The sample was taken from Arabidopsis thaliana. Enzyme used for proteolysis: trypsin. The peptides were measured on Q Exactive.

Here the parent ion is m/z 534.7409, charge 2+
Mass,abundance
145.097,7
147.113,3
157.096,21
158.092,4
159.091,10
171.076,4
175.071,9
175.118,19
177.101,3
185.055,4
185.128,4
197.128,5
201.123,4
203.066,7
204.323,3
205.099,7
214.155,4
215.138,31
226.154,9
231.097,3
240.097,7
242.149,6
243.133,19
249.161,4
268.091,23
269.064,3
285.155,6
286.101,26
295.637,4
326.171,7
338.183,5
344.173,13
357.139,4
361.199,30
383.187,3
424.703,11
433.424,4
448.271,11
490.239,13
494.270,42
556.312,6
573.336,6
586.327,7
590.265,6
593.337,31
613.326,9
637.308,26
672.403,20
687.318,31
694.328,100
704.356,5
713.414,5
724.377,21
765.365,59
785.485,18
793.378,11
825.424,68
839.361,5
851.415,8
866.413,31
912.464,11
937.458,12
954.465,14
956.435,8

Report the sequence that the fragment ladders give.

Precursor neutral mass is 1067.467 Da (m/z 534.7409, charge state 2+).

From a start of water plus a proton (19.018), the y ions read from the C-terminal end:
y1 175.118: +156.100 = R
y2 361.199: +186.081 = W
y3 490.239: +129.040 = E
y4 637.308: +147.069 = F
y5 694.328: +57.020 = G
y6 765.365: +71.037 = A
y7 866.413: +101.048 = T
From the last y ion to the intact peptide (MH+): 202.06 = a gap consistent with A + M, or C + V, or D + S

Together the steps give [gap 202.06]TAGFEWR, with each open stretch written as its mass.

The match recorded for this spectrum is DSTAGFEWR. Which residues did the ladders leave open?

202.06: DS, 202.059 by calculation
The peptide's calculated mass is 1067.467 Da.

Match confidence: near certain
Annotated peaks: 175.118 y1, 361.199 y2, 490.239 y3, 637.308 y4, 694.328 y5, 765.365 y6, 383.187 y6^2, 866.413 y7, 203.066 b2, 158.092 y1-NH3, 344.173 y2-NH3, 424.703 y7-H2O^2, 185.055 b2-H2O, 286.101 b3-H2O, 357.139 b4-H2O, 175.071 a2, 159.091 imm. W
Probably mixed in: LETMVGVYR, 2+, precursor 534.28. Ions: 243.133 b2, 338.183 y2, 494.270 y4, 593.337 y5, 724.377 y6, 825.424 y7, 954.465 y8